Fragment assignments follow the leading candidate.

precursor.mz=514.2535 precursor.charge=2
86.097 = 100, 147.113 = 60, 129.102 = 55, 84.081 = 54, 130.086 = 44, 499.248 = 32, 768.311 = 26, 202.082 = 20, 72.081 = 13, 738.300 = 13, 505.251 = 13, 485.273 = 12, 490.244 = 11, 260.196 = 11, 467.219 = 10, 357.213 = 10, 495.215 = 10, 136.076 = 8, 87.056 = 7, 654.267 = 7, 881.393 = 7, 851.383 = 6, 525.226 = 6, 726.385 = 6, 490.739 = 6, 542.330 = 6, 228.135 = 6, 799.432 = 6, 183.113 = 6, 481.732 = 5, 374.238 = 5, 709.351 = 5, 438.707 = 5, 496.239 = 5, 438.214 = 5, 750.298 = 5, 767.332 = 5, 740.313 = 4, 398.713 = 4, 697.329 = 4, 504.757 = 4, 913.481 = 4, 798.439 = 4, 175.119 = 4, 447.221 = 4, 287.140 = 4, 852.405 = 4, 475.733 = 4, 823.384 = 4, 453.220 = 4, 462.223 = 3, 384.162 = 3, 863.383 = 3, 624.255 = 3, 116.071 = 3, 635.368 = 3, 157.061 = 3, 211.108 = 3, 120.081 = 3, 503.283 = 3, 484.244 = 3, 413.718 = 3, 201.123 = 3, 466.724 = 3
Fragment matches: no assignments
Assignment: none found
Observed mass: 1026.492 Da

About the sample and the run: Sample species: Segatella baroniae B14. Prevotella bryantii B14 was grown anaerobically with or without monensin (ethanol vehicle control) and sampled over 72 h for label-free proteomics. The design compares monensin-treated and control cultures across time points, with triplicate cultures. Sample details: strain: B14; material: cells; medium: M2-B. For digestion, trypsin was used. Which instrument and fragmentation? Q Exactive HF and HCD.